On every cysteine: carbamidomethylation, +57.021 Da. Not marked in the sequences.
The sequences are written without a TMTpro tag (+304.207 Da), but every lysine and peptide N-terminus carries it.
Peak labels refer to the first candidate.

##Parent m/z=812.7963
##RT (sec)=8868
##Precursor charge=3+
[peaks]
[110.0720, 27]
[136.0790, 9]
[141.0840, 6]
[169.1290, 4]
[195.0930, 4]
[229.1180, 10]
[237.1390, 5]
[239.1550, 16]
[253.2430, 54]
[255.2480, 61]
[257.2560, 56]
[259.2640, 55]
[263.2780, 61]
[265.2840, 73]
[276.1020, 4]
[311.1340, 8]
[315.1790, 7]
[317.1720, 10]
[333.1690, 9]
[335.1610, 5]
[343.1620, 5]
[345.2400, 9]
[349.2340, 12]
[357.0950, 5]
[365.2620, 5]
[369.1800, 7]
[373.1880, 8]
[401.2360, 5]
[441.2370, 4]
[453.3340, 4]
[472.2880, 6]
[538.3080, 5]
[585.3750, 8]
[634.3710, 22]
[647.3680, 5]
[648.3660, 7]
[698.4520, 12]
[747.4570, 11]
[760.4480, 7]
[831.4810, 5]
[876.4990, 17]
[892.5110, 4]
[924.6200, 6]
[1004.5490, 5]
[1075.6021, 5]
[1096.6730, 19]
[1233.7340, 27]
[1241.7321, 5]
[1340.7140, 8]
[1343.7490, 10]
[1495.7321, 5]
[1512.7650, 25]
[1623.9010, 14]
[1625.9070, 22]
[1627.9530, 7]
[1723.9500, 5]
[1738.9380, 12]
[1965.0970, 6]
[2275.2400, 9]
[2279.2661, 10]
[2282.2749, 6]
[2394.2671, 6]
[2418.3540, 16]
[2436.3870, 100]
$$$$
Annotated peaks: {"110.0720": "H immonium", "472.2880": "y4", "585.3750": "y5", "634.3710": "b3", "698.4520": "y6", "747.4570": "b4", "876.4990": "b5", "924.6200": "y8", "1004.5490": "b6", "1075.6021": "b7", "1096.6730": "y10", "1233.7340": "y11", "1340.7140": "b9", "1495.7321": "b11-17", "1512.7650": "b11", "1738.9380": "b13", "1965.0970": "b15", "2436.3870": "precursor"}
Top candidate: TLDLEQAQHGDLLLLPSLR (prob. 99%)
Modifications: only the fixed ones | Chemical formula: C102[13C]7H183N27[15N]2O33 | Theoretical neutral mass: 2435.3709 Da | Mass error: -1.6 ppm | Backbone bonds with an ion: 11 of 18 | Source protein: Hexosyltransferase (B3galt6, A0A061IHN4) | Protein's organism: Cricetulus griseus | Precursor neutral mass: 2435.367 Da

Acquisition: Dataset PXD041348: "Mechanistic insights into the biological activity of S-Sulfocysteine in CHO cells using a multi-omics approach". organism=Cricetulus griseus. Enzyme: trypsin. Run on timsTOF Pro.